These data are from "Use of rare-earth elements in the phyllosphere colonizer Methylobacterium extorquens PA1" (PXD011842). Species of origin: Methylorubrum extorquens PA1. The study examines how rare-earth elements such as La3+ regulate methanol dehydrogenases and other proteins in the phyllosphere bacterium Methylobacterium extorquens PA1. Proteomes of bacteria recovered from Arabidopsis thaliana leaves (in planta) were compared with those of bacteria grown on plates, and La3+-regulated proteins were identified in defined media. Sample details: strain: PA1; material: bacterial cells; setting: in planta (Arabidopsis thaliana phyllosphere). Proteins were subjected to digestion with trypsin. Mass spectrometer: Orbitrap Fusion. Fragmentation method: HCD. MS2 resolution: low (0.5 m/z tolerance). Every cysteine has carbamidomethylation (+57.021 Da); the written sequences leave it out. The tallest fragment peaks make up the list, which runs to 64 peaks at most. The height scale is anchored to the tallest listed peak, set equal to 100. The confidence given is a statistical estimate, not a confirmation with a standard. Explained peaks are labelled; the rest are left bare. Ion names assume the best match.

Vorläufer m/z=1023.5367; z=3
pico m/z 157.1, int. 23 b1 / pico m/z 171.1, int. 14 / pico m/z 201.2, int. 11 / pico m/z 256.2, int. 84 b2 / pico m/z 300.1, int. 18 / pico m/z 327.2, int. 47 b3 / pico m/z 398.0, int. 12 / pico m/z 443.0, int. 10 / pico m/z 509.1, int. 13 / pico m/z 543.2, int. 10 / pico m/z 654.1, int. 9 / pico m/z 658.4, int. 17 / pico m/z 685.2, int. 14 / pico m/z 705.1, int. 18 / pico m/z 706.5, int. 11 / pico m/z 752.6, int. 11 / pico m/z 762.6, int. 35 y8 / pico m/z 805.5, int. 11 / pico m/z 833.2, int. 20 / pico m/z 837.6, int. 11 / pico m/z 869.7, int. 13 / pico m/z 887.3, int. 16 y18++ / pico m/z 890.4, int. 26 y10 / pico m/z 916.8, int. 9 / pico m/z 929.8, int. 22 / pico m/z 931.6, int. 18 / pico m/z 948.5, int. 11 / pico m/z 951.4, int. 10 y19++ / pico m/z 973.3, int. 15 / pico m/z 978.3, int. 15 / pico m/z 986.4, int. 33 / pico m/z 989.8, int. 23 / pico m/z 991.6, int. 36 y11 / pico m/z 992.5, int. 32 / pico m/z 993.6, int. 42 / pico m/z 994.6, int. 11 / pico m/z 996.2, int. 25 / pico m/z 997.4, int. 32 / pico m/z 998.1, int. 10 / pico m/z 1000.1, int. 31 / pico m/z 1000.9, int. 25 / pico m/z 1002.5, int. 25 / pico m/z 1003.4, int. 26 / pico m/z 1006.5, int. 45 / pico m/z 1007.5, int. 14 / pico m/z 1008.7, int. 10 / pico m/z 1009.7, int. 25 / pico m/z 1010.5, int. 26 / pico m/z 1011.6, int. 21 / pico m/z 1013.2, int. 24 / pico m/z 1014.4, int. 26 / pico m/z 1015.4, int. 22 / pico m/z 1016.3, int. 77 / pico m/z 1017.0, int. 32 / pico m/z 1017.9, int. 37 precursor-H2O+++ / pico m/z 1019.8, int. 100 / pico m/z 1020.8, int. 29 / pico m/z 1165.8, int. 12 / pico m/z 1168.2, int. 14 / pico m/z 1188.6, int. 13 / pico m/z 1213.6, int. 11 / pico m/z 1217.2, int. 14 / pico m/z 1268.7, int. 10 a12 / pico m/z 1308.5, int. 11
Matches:
1. [Carbamyl]-IVAEPMSQVLGQQVVIENVTGAGGTTGITR - 40%
Measured neutral mass: 3067.588 Da